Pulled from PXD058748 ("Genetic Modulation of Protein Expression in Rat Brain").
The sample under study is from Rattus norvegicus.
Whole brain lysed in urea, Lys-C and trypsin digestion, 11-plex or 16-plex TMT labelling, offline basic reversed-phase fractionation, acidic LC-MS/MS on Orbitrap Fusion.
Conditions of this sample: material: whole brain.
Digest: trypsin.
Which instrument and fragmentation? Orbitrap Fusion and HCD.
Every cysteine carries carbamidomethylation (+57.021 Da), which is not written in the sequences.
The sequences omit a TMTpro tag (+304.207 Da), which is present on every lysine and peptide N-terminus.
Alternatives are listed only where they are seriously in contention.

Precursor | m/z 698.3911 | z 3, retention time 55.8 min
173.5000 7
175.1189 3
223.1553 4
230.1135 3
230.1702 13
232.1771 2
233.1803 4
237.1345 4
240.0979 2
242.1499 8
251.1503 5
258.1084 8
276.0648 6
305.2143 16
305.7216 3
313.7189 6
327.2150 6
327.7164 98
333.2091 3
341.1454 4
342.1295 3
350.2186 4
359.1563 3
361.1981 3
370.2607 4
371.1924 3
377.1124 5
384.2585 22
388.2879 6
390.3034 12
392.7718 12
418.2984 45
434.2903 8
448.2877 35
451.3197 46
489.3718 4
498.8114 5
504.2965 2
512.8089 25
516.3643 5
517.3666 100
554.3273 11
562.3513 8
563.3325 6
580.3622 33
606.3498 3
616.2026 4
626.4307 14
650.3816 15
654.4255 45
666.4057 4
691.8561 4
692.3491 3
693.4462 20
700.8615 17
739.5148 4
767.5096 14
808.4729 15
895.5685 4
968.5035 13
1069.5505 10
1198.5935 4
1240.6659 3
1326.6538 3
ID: IVHLQETCDLEK
Est. probability: 0.99
Close rivals: none close
Monoisotopic mass: 2092.1484 Da; Precursor mass error: +1.5 ppm; Intensity explained: 86%; Bond coverage: 11 of 11; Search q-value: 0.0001; Species: Rattus norvegicus
Peak identities: [(517.3666, "b2"), (327.7164, "b3 2+"), (451.3197, "y1"), (654.4255, "b3"), (418.2984, "b1"), (448.2877, "b5 2+"), (580.3622, "y2"), (512.8089, "b6 2+"), (384.2585, "b4 2+"), (693.4462, "y3"), (700.8615, "b9 2+"), (305.2143, "cleaved tag"), (808.4729, "y4"), (767.5096, "b4"), (626.4307, "a3"), (968.5035, "y5"), (390.3034, "a1"), (554.3273, "b7-H2O 2+"), (1069.5505, "y6"), (434.2903, "y1-NH3"), (242.1499, "int(LQ)"), (562.3513, "y2-H2O"), (258.1084, "int(QE)"), (563.3325, "b7 2+"), (276.0648, "int(CD)"), (251.1503, "int(HL)"), (377.1124, "int(TCD)"), (1198.5935, "y7"), (739.5148, "a4"), (237.1345, "int(VH)"), (341.1454, "int(QET-H2O)"), (223.1553, "int(HL-CO)"), (489.3718, "a2"), (895.5685, "b5"), (691.8561, "b9-H2O 2+"), (350.2186, "int(VHL)"), (371.1924, "int(LQE)"), (359.1563, "int(QET)"), (692.3491, "b9-NH3 2+"), (230.1135, "int(QE-CO)"), (1326.6538, "y8"), (240.0979, "int(QE-H2O)"), (504.2965, "b6-NH3 2+")]